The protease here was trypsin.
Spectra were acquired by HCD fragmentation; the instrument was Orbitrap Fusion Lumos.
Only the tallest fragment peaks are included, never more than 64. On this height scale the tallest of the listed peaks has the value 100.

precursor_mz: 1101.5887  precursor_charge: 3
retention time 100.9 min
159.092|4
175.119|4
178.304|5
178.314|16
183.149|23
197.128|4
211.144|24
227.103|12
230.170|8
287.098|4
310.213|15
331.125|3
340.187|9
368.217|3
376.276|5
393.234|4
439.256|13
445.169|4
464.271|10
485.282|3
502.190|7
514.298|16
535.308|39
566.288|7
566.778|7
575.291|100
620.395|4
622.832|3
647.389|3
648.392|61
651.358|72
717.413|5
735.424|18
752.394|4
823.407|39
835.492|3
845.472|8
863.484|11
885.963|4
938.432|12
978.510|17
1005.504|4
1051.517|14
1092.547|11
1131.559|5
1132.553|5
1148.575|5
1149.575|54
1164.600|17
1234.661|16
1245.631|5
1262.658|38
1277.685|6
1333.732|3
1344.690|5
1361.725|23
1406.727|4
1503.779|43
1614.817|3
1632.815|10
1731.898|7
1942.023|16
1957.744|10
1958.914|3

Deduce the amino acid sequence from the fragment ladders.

The precursor's neutral mass is 3301.744 Da, given m/z 1101.5887 and charge 3+.

Start at 19.018 (water plus a proton) and follow the y series from the C-terminus:
y1 175.119: +156.101 = R
y 514.298: +339.179 = a stretch of undetermined residues
y 651.358: +137.060 = H
y 823.407: +172.049 = a gap that fits D + G (order open)
y 938.432: +115.025 = D
y 1051.517: +113.085 = L/I
y 1164.600: +113.083 = L/I
y 1277.685: +113.085 = L/I
y 1406.727: +129.042 = E
y 1503.779: +97.052 = P
y 1632.815: +129.036 = E
y 1731.898: +99.083 = V
y 1942.023: +210.125 = a gap that fits L/I + P (order open)
What remains between the final y ion and the whole peptide (MH+)? 1360.73 = a stretch of undetermined residues

The b series is read from the N-terminus and starts from a proton (1.007):
b1 393.234: +392.227 = Y with the terminal +229.16
b2 464.271: +71.037 = A
b3 535.308: +71.037 = A
b4 648.392: +113.084 = L/I
b5 735.424: +87.032 = S
b6 863.484: +128.060 = Q
b7 978.510: +115.026 = D
b8 1092.547: +114.037 = N
b9 1149.575: +57.028 = G
b10 1262.658: +113.083 = L/I
b11 1361.725: +99.067 = V

Combined: [TMT6plex]-YAALSQDNGLV(210.125 Da)VEPELLLD(172.049 Da)H(339.179 Da)R. These steps give only the mass of each gap. I and L are not distinguished.

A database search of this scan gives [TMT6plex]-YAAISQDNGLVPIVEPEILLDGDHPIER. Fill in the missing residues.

210.125 = PI (calculated 210.137)
172.049 = GD (calculated 172.048)
339.179 = PIE (calculated 339.179)
Calculated mass 3301.740 Da; observed 3301.744 Da.

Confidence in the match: firm
Fragment annotation: y1 = 175.119; internal PI-CO = 183.149; internal VP = 197.128; internal PI = 211.144; internal EP = 227.103; cleaved tag = 230.170; internal DNG = 287.098; internal LVP = 310.213; internal SQD = 331.125; internal PEI = 340.187; b1 = 393.234; internal PIVE = 439.256; internal SQDN = 445.169; b2 = 464.271; y4 = 514.298; b3 = 535.308; a4 = 620.395; b4 = 648.392; y5 = 651.358; b5-H2O = 717.413; b5 = 735.424; y13++ = 752.394; y7 = 823.407; a6 = 835.492; b6-H2O = 845.472; b6 = 863.484; y8 = 938.432; b7 = 978.510; y9 = 1051.517; b8 = 1092.547; b9-H2O = 1131.559; b9-NH3 = 1132.553; b9 = 1149.575; y10 = 1164.600; a10 = 1234.661; b10-NH3 = 1245.631; b10 = 1262.658; y11 = 1277.685; a11 = 1333.732; b11-NH3 = 1344.690; b11 = 1361.725; y12 = 1406.727; y13 = 1503.779; y14-H2O = 1614.817; y14 = 1632.815; y15 = 1731.898; y17 = 1942.023